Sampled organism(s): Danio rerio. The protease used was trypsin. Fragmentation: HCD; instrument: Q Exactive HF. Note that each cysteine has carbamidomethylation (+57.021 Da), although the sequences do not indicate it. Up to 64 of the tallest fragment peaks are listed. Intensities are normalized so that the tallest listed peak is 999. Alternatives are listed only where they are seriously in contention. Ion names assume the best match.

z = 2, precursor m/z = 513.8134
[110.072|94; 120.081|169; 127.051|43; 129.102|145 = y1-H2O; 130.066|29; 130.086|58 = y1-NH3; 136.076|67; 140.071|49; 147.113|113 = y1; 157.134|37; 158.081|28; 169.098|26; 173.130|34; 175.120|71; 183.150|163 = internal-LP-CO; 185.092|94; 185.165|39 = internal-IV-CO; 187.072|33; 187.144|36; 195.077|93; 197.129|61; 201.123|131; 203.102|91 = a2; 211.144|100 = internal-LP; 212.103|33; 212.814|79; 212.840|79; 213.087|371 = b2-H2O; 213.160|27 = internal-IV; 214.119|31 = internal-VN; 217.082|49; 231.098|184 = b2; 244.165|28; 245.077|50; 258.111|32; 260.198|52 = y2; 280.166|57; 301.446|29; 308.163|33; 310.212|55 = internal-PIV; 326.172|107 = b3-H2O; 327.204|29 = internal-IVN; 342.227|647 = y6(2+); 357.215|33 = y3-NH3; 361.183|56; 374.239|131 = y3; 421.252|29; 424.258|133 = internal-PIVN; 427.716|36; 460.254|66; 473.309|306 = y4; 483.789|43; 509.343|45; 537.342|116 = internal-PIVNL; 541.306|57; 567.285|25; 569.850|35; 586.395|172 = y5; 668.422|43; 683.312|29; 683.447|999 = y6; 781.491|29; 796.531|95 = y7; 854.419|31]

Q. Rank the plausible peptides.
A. ETLPIVNLK
Confidence in the match: 99%

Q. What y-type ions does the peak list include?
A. y1, y2, y3, y4, y5, y6 and y7.